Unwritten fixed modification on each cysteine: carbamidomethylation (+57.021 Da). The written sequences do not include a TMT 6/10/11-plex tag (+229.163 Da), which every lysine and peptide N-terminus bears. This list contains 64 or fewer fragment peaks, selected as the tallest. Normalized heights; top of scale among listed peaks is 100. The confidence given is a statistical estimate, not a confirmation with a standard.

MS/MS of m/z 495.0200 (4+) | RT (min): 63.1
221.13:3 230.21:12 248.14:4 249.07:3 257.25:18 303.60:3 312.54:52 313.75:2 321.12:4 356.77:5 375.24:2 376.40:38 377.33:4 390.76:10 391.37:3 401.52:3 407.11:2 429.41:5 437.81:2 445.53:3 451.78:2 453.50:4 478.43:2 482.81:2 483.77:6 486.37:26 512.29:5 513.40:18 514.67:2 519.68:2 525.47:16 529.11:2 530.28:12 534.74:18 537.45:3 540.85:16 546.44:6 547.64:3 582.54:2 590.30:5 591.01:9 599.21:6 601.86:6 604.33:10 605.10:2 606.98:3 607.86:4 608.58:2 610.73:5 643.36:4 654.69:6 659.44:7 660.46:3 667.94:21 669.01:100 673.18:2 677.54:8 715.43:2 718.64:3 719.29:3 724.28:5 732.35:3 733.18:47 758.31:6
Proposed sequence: AQTLDQWLEQHK plus a sodium ion in place of a proton (+21.982 Da), site not determined [high]
Species: Mus musculus
Matched peaks:
y1: 376.40
y2: 513.40
y2^2: 257.25
y8^2: 667.94
b2: 429.41
b3: 530.28
b4: 643.36
b9^2: 669.01
b10^2: 733.18
y1 M+1: 377.33

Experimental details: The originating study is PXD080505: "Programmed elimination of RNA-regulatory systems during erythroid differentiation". Species in the dataset: Homo sapiens and Mus musculus. Sample details: material: sorted blood reticulocytes; method: TMT multiplexed, SPS-MS3 with FAIMS; fraction: BPRP fraction 09. Proteins were subjected to digestion with trypsin. Fragmentation method: CID. Fragment m/z values are accurate only to about 0.5.